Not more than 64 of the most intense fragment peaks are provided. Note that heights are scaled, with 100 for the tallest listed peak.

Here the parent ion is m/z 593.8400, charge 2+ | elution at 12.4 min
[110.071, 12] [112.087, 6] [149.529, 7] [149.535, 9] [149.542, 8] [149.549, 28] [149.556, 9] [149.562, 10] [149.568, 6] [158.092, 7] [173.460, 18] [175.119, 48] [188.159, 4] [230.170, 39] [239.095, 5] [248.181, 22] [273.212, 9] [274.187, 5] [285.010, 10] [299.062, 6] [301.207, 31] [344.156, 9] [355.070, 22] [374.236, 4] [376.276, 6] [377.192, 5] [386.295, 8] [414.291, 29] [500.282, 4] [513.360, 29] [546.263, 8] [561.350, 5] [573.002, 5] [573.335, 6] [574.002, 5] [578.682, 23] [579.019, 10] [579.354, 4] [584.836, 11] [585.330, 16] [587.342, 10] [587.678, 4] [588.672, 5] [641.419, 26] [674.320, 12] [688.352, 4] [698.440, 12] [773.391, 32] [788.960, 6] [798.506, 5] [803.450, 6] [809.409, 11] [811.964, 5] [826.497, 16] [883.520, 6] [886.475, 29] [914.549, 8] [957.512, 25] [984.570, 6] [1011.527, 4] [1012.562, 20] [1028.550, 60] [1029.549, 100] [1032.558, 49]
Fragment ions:
y1+	175.12
y5+	546.26
y6+	674.32
y7+	773.39
y8+	886.48
b1+	301.21
b2+	414.29
b3+	513.36
b4+	641.42
b5+	698.44
b6+	826.50
b7+	883.52
b8+	1012.56
y1-NH3+	158.09
y3-NH3+	344.16
a1+	273.21
a2+	386.30
a6+	798.51
a8+	984.57
precursor-H2O++	584.84
precursor-NH3++	585.33
imm(R-NH3)	112.09
tag ion	230.17
Ranking:
  [TMT6plex]-AIVQGQGER [99%]
Mods: a TMT 6/10/11-plex tag on the N-terminus | Formula: C47[13C]4H88N15[15N]O16 | Calculated mass: 1185.6669 Da | Precursor mass error: -1.2 ppm | Matched intensity: 43% | Bond coverage: 8 of 8 | Residues whose order the peaks leave open: none

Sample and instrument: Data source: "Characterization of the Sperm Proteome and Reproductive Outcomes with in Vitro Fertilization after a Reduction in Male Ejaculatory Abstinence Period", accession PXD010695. The sample was taken from Homo sapiens. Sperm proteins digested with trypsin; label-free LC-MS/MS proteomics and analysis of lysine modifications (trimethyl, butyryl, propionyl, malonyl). The sample: material: sperm from semen; clinical group: normal. The peptides result from digestion with trypsin. Acquisition: HCD on Orbitrap Fusion.